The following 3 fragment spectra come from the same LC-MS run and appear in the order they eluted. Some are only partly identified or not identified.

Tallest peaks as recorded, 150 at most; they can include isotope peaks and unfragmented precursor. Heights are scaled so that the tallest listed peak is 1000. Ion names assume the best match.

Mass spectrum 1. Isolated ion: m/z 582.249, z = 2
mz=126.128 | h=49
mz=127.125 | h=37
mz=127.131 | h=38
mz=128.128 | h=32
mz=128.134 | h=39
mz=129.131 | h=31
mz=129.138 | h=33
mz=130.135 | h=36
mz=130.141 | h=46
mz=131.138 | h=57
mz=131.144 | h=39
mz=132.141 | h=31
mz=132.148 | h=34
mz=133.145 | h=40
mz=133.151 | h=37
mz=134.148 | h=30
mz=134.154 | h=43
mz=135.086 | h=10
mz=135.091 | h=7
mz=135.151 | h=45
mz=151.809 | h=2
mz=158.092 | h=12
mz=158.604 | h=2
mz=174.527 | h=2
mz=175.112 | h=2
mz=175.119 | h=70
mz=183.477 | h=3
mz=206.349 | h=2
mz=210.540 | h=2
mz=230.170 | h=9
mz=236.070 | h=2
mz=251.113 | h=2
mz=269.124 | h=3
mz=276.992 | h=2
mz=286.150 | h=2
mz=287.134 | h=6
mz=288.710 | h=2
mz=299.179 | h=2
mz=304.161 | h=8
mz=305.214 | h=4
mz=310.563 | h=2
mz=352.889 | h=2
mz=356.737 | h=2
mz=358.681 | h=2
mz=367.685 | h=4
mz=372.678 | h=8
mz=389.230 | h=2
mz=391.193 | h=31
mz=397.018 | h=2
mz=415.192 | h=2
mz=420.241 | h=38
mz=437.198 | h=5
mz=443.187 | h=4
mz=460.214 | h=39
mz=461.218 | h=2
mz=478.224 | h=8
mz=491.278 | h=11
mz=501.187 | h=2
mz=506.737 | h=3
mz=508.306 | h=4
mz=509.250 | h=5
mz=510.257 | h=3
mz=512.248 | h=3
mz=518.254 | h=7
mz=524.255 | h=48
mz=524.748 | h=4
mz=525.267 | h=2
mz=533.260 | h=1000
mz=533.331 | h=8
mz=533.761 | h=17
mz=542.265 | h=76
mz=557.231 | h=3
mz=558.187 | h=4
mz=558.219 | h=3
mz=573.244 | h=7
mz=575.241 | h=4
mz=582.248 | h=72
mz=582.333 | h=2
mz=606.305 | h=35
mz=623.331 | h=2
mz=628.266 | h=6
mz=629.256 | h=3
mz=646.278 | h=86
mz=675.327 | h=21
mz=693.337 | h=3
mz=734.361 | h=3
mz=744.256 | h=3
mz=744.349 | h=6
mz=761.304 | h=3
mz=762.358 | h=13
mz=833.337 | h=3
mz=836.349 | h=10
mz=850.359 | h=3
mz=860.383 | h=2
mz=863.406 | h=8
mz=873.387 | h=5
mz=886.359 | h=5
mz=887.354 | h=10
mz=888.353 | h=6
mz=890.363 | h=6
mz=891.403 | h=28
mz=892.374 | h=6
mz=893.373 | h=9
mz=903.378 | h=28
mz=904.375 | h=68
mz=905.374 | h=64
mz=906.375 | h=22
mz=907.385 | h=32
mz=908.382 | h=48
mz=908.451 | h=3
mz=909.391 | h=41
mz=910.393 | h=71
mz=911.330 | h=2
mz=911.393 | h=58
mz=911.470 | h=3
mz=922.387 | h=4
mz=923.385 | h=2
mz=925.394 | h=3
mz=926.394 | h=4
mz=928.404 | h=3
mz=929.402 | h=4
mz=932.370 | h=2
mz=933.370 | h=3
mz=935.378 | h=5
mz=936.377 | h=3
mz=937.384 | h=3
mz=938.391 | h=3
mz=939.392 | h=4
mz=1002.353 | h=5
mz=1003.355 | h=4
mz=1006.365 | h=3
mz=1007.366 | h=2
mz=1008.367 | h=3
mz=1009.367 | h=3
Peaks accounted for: y1+ at 175.119, y2+ at 304.161, y3+ at 391.193, y4+ at 558.187, y6+ at 744.256, b1+ at 420.241, b2+ at 491.278, b3+ at 606.305, y1-NH3+ at 158.092, y2-H2O+ at 286.150, y2-NH3+ at 287.134, y4-H3PO4+ at 460.214, y5-H3PO4+ at 575.241, y6-H3PO4+ at 646.278, b4-H3PO4+ at 675.327, b5-H3PO4+ at 762.358, b6-H3PO4+ at 891.403, p-H3PO4++ at 533.260, p-H2O++ at 573.244, p++ at 582.248, tag ion at 305.214, tag reporter at 126.128, tag reporter at 127.125, tag reporter at 127.131, tag reporter at 128.128, tag reporter at 128.134, tag reporter at 129.131, tag reporter at 129.138, tag reporter at 130.135, tag reporter at 130.141, tag reporter at 131.138, tag reporter at 131.144, tag reporter at 132.141, tag reporter at 132.148, tag reporter at 133.145, tag reporter at 133.151, tag reporter at 134.148, tag reporter at 134.154, tag reporter at 135.151, y4-H3PO4+ iso1 at 461.218, p-H3PO4++ iso1 at 533.761
Sequences that fit:
* (+304.21)-DADS(+79.97)SER, probability 0.98

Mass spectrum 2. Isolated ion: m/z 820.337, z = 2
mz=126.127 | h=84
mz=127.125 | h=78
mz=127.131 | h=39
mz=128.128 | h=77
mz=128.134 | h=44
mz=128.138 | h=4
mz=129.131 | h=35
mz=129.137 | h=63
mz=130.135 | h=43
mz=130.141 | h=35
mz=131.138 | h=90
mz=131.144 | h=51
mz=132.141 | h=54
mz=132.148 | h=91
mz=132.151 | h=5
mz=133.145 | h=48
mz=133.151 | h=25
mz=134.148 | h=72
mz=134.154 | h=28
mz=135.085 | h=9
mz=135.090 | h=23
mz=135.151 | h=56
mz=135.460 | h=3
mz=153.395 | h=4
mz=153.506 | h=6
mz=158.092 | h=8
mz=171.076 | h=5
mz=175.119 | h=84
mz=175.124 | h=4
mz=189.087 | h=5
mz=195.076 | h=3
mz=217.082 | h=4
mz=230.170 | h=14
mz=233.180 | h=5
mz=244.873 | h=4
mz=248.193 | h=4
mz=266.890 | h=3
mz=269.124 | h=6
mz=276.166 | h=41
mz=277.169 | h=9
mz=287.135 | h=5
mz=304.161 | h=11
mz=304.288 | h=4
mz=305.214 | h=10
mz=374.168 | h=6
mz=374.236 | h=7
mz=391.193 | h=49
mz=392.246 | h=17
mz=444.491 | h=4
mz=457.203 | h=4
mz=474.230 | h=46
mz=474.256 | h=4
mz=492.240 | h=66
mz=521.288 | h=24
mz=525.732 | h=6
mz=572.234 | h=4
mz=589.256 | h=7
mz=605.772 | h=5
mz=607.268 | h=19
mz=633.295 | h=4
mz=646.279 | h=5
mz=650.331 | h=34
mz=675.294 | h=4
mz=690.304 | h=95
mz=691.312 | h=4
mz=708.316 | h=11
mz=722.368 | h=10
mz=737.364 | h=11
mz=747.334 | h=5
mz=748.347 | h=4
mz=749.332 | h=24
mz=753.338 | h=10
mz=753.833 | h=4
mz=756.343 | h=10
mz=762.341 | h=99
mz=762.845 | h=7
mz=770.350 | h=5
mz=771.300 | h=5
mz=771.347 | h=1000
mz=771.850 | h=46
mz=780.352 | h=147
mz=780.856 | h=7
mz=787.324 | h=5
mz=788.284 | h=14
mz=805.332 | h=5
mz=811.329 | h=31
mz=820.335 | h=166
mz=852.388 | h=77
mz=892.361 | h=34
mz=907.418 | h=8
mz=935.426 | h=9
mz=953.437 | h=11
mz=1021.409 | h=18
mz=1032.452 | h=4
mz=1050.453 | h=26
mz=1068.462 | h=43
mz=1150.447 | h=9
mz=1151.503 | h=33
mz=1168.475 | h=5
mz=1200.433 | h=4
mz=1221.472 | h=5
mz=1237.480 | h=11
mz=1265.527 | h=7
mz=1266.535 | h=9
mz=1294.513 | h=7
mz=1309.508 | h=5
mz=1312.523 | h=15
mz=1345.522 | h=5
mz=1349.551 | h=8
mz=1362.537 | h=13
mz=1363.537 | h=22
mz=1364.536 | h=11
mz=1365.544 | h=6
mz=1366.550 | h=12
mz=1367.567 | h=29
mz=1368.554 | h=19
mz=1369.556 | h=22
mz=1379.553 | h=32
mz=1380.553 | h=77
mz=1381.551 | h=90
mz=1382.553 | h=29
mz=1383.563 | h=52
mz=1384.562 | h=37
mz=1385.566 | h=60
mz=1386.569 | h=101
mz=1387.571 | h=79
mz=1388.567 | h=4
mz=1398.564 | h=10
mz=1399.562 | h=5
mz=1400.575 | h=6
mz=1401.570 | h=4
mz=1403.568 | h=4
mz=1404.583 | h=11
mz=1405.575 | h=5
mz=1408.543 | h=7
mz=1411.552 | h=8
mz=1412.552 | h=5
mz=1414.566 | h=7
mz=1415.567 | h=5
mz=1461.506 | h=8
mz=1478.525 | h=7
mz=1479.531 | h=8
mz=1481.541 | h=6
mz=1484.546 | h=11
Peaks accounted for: y1+ at 175.119, y2+ at 304.161, y3+ at 391.193, y6+ at 788.284, b1+ at 392.246, b2+ at 521.288, b3+ at 650.331, b4+ at 737.364, b5+ at 852.388, b6+ at 953.437, b7+ at 1068.462, y1-NH3+ at 158.092, y2-NH3+ at 287.135, y3-NH3+ at 374.168, y4-H3PO4+ at 474.230, y5-H3PO4+ at 589.256, y6-H3PO4+ at 690.304, y7-H3PO4+ at 805.332, y8-H3PO4+ at 892.361, y9-H3PO4+ at 1021.409, y10-H3PO4+ at 1150.447, b6-H2O+ at 935.426, b7-H2O+ at 1050.453, b8-H3PO4+ at 1151.503, b10-H3PO4+ at 1367.567, p-H3PO4++ at 771.347, p-H2O++ at 811.329, p++ at 820.335, int. ES-CO at 189.087, int. ES at 217.082, tag ion at 305.214, tag reporter at 126.127, tag reporter at 127.125, tag reporter at 127.131, tag reporter at 128.128, tag reporter at 128.134, tag reporter at 128.138, tag reporter at 129.131, tag reporter at 129.137, tag reporter at 130.135, tag reporter at 130.141, tag reporter at 131.138, tag reporter at 131.144, tag reporter at 132.141, tag reporter at 132.148, tag reporter at 132.151, tag reporter at 133.145, tag reporter at 133.151, tag reporter at 134.148, tag reporter at 134.154, tag reporter at 135.151, y6-H3PO4+ iso1 at 691.312, p-H3PO4++ iso1 at 771.850
Sequences that fit:
* (+304.21)-SEESDTDT(+79.97)SER, probability 0.65
* (+304.21)-SEESDT(+79.97)DTSER, probability 0.30
Positional isomers that this scan does not fully resolve.

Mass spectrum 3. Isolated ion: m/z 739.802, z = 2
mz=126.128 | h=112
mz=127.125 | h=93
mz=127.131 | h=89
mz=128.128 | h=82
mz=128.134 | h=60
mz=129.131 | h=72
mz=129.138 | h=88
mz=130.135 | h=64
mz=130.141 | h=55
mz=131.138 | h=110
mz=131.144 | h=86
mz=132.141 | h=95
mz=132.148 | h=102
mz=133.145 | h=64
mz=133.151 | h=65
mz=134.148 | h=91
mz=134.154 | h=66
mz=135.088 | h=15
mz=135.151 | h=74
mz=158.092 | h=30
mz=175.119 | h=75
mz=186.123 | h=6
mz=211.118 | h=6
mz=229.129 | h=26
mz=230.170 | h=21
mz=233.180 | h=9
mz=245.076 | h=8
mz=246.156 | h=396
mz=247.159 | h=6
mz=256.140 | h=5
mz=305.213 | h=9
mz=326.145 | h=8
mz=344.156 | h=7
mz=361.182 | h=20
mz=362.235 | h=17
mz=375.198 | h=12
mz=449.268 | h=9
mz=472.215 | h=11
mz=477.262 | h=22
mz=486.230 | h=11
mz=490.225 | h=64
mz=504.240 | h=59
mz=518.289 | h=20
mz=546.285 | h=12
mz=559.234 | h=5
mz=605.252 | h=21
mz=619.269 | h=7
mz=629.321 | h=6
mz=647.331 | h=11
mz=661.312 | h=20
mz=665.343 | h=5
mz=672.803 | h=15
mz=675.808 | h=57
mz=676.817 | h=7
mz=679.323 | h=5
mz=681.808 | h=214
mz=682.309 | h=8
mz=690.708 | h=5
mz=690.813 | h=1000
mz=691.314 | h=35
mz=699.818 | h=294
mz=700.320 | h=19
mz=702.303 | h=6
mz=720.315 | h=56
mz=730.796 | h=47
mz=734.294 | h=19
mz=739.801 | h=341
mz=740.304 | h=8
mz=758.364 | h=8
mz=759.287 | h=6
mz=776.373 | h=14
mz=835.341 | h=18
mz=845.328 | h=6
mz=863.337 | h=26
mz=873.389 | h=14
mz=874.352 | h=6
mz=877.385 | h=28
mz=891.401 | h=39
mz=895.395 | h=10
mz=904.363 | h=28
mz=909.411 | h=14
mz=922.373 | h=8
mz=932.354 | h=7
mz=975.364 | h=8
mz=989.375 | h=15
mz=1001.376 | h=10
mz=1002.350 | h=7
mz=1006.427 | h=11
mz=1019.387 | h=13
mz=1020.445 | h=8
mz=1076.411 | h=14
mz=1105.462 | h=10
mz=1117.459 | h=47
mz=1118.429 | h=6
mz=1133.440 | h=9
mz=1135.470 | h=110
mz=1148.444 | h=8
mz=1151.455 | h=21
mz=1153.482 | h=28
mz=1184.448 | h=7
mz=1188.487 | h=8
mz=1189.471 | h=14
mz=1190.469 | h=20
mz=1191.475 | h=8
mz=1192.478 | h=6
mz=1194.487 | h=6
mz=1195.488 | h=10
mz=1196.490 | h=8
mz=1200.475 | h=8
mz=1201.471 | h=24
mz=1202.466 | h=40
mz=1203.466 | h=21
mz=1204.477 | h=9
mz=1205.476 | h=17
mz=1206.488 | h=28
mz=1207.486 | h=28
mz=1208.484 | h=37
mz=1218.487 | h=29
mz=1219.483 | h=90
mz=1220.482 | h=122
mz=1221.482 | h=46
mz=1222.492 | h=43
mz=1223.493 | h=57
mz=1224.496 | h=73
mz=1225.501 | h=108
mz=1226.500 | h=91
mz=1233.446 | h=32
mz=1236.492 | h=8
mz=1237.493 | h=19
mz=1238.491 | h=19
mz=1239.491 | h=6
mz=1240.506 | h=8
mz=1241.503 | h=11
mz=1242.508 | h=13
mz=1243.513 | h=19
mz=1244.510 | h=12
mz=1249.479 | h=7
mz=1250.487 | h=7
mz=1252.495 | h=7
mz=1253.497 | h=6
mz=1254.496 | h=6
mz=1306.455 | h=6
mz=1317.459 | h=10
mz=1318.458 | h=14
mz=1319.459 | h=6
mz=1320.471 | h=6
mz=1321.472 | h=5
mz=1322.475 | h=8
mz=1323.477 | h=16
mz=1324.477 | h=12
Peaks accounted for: y1+ at 175.119, y2+ at 246.156, y3+ at 361.182, y4+ at 490.225, y5+ at 605.252, y6+ at 734.294, y7+ at 863.337, b1+ at 362.235, b2+ at 449.268, b5+ at 874.352, b6+ at 989.375, b7+ at 1118.429, b8+ at 1233.446, y1-NH3+ at 158.092, y2-NH3+ at 229.129, y3-NH3+ at 344.156, y4-H2O+ at 472.215, y7-H2O+ at 845.328, y8-H3PO4+ at 932.354, y9-H3PO4+ at 1019.387, b3-H3PO4+ at 518.289, b4-H3PO4+ at 647.331, b5-H3PO4+ at 776.373, b6-H3PO4+ at 891.401, b7-H3PO4+ at 1020.445, b8-H3PO4+ at 1135.470, p-H3PO4++ at 690.813, p-H2O++ at 730.796, p++ at 739.801, int. ED at 245.076, tag ion at 305.213, tag reporter at 126.128, tag reporter at 127.125, tag reporter at 127.131, tag reporter at 128.128, tag reporter at 128.134, tag reporter at 129.131, tag reporter at 129.138, tag reporter at 130.135, tag reporter at 130.141, tag reporter at 131.138, tag reporter at 131.144, tag reporter at 132.141, tag reporter at 132.148, tag reporter at 133.145, tag reporter at 133.151, tag reporter at 134.148, tag reporter at 134.154, tag reporter at 135.151, y2+ iso1 at 247.159, p-H3PO4++ iso1 at 691.314, p++ iso1 at 740.304
Sequences that fit:
* (+304.21)-GSS(+79.97)EEDEDAR, probability 0.65
* (+304.21)-GS(+79.97)SEEDEDAR, probability 0.35
Positional isomers that this scan does not fully resolve.

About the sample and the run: The biological source of the sample is Homo sapiens. Conditions of this sample: run type: fraction series; extract: Fe-NTA phosphopeptide enrichment; fraction: 5. The protease here was trypsin. The spectra come from Orbitrap Ascend, and fragmentation was by HCD.